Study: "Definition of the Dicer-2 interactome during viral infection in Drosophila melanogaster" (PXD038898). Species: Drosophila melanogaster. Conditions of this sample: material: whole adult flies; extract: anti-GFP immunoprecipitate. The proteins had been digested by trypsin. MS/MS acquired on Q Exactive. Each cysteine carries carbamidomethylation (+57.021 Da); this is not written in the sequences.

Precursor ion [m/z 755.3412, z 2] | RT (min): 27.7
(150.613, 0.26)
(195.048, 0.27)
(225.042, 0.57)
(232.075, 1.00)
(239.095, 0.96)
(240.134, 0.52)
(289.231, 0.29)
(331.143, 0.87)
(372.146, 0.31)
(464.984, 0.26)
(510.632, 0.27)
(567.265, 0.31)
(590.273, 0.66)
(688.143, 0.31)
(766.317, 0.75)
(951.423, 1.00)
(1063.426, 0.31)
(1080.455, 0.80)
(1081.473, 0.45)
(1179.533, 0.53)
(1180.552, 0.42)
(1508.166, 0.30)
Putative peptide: ACVVEGKGDCSTAR
Estimated confidence: highly likely, 90%
Other possibilities: nothing close
Elemental formula: C58H100N20O23S2
Theoretical neutral mass: 1508.6712 Da
Precursor error: -2.2 ppm
Intensity explained: 49%
Bonds covered: 5 of 13
Protein: GH15296p (Scp1, Q8MSI2)
Organism: Drosophila melanogaster
Annotation: 766.32: y7+, 951.42: y9+, 1080.46: y10+, 1179.53: y11+, 590.27: y11++, 232.08: b2+, 331.14: b3+